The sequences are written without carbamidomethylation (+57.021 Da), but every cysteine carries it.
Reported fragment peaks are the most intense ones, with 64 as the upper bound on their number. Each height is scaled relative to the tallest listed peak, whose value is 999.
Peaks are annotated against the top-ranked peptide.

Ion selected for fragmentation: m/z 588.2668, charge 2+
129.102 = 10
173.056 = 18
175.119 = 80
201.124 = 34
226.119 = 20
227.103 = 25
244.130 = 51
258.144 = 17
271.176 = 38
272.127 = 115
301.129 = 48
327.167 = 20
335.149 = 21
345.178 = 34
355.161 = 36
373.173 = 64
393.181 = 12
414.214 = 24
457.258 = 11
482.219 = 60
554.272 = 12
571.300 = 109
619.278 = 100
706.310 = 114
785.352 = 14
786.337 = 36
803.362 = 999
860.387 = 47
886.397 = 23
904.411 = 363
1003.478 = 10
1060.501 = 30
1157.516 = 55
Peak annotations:
| m/z | ion |
|---|---|
| 175.12 | y1 +R |
| 335.15 | y2 +C |
| 482.22 | y3 +F |
| 619.28 | y4 +H |
| 706.31 | y5 +S |
| 803.36 | y6 +P |
| 904.41 | y7 +T |
| 1003.48 | y8 +V |
| 1060.50 | y9 +G |
| 173.06 | b2 +N(+0.98)G |
| 272.13 | b3 +V |
| 373.17 | b4 +T |
| 785.35 | y6-H2O |
| 786.34 | y6-NH3 |
| 393.18 | y6-H2O 2+ |
| 886.40 | y7-H2O |
| 355.16 | b4-H2O |
| 244.13 | a3 |
| 345.18 | a4 |
| 201.12 | int. VT |
| 258.14 | int. GVT |
Top candidate: N(+0.98)GVTPSHFCR
Match probability: 99%
Also possible: none close
PTMs: deamidation on N1; Matched intensity: 84%; Backbone bonds with an ion: 9 of 9; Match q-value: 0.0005

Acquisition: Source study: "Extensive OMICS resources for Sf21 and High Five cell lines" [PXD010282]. Species listed for the study: Spodoptera frugiperda and Trichoplusia ni. Recorded for this sample: strain: High Five; material: cells; extract: tryptic peptides, high pH reversed-phase prefractionated; method: MaxQuant Andromeda peak list, HCD FTMS. Protein digestion was performed with trypsin. Multiply charged fragments may be listed at their singly charged m/z, since the data were charge-deconvoluted.